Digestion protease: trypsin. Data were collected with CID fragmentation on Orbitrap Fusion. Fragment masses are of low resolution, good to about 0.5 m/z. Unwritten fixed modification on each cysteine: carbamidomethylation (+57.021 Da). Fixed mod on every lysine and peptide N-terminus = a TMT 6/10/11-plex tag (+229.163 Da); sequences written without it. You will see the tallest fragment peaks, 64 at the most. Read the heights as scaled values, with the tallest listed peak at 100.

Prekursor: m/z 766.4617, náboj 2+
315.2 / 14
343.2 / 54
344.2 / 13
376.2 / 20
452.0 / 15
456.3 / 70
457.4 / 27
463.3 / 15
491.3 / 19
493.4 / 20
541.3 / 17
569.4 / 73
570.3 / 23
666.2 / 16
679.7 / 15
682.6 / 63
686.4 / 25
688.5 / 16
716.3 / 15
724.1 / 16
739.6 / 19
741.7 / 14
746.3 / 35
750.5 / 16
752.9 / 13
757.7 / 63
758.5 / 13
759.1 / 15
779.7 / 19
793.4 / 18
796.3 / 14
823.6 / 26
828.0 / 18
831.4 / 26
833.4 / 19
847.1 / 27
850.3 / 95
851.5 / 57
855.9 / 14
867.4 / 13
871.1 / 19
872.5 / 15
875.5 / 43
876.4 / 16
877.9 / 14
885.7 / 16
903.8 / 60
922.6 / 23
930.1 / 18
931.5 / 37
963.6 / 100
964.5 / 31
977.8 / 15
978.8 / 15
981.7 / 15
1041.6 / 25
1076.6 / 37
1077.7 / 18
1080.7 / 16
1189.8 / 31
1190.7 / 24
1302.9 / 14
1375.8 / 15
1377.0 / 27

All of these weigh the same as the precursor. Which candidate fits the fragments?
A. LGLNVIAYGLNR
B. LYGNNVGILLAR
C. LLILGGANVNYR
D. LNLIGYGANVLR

C = LLILGGANVNYR. b and y ions matched: 2 for A, 4 for B, 15 for C and 6 for D.

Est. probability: 0.99
Interpreted peaks: 315.2 -> a1 | 343.2 -> b1 | 456.3 -> b2 | 457.4 -> b2 isotope | 541.3 -> a3 | 569.4 -> b3 | 570.3 -> b3 isotope | 682.6 -> b4 | 739.6 -> b5 | 757.7 -> precursor-18(2+) | 793.4 -> y7 | 833.4 -> y8-17 | 850.3 -> y8 | 851.5 -> y8 isotope | 963.6 -> y9 | 964.5 -> y9 isotope | 981.7 -> b8 | 1076.6 -> y10 | 1077.7 -> y10 isotope | 1080.7 -> b9 | 1189.8 -> y11 | 1190.7 -> y11 isotope